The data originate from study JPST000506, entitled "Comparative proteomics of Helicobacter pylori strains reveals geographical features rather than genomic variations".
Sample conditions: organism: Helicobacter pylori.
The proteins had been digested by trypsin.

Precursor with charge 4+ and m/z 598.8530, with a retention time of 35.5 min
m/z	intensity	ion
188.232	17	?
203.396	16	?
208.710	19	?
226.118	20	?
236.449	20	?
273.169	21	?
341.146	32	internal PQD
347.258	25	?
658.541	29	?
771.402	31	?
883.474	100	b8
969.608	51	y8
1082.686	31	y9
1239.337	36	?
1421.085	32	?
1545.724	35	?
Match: MKPQDIGIIQSVLEIIKEPIK (60%)
Measured neutral mass: 2391.383 Da